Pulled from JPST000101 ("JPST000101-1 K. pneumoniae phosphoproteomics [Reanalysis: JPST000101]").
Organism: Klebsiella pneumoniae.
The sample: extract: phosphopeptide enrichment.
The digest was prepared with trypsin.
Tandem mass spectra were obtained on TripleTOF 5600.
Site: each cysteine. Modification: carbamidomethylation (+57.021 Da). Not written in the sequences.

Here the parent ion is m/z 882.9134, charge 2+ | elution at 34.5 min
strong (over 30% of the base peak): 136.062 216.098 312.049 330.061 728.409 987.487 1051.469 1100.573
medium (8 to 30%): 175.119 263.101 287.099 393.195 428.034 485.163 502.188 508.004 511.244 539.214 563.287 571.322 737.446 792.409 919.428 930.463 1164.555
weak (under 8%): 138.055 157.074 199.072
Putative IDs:
#1 NTDNGVIGSDQTAVM[Oxidation]AR: 99%
PTMs: oxidation on M15
Molecular formula: C69H117N23O29S
Calculated monoisotopic mass: 1763.8108 Da
Error: +0.8 ppm
Cleavages seen: 8 of 16
Order taken from the database: N1-T2, D3-G5, G8-D10, Q11-T12, A13-V14, M15-A16
Marked peaks: 175.119 y1, 393.195 y3, 563.287 y5, 792.409 y7, 1051.469 y10, 1164.555 y11, 216.098 b2, 502.188 b5, 728.409 y7-CH4SO, 930.463 y9-CH4SO, 987.487 y10-CH4SO, 1100.573 y11-CH4SO, 199.072 b2-NH3, 485.163 b5-NH3, 287.099 internal DNG